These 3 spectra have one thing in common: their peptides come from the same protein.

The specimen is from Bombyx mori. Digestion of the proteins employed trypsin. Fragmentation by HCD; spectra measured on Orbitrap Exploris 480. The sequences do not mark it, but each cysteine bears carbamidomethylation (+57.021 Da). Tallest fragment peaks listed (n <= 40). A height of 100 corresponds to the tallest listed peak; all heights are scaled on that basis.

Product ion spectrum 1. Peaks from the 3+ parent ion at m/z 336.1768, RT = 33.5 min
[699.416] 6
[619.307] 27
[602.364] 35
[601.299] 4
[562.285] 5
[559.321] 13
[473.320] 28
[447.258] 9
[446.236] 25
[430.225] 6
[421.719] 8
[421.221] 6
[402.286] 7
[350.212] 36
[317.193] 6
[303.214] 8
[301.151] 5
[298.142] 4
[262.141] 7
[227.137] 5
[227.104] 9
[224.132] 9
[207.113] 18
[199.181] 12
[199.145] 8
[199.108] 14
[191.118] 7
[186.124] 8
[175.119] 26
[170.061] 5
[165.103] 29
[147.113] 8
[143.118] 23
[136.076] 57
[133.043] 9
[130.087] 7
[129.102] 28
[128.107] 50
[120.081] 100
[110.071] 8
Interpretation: FCPEAVKR
Match confidence: 99%
Assignments:
mz,ion
120.08,Imm-F
133.04,Imm-C(cam)
175.12,y1
298.14,internal-PEA
303.21,y2
350.21,y6++
402.29,y3
421.22,y7-H2O++
430.23,y7++
473.32,y4
602.36,y5
699.42,y6

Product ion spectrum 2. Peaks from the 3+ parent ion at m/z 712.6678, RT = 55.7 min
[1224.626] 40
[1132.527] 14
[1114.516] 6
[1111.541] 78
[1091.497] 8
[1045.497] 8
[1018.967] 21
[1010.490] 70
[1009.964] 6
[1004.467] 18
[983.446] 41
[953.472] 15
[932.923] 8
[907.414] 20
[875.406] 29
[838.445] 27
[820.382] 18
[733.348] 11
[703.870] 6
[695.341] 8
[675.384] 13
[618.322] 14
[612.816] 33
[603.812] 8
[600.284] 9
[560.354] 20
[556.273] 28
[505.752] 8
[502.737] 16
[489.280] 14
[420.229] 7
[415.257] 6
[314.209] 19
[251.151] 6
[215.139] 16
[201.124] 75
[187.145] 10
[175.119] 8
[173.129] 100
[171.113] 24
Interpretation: VATDERPFESPSSDESGLGR
Match confidence: 99%
Assignments:
mz,ion
171.11,b2
175.12,y1
489.28,y5
502.74,y10++
618.32,y6
733.35,y7
820.38,y8
875.41,y16++
907.41,y9
932.92,y17++
983.45,y18++
1004.47,y10
1009.96,y19-H2O++
1018.97,y19++
1045.50,b9
1091.50,y11
1114.52,b10-H2O
1132.53,b10

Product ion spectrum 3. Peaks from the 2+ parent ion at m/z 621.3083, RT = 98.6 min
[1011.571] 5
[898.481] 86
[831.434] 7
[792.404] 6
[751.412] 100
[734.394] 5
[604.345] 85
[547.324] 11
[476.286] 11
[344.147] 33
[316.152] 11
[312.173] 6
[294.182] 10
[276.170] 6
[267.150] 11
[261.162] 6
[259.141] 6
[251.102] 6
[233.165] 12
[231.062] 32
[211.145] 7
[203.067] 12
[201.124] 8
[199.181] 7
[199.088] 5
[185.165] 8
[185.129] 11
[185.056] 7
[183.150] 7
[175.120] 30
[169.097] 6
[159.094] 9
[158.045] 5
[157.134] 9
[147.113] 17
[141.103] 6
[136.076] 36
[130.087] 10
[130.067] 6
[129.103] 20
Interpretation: DDIFFGASLTR
Match confidence: 90%
Assignments:
mz,ion
175.12,y1
201.12,internal-SL
203.07,a2
231.06,b2
233.17,internal-IF-CO
259.14,y2-NH3
261.16,internal-IF
276.17,y2
316.15,a3
344.15,b3
476.29,y4
547.32,y5
604.35,y6
734.39,y7-NH3
751.41,y7
898.48,y8
1011.57,y9

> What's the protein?
Major facilitator superfamily (MFS) profile domain-containing protein (101738278, A0A8R2AUR7).

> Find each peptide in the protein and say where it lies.
VATDERPFESPSSDESGLGR (5-24), DDIFFGASLTR (389-399), FCPEAVKR (434-441).

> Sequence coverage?
6% coverage, from 39 of 651 residues.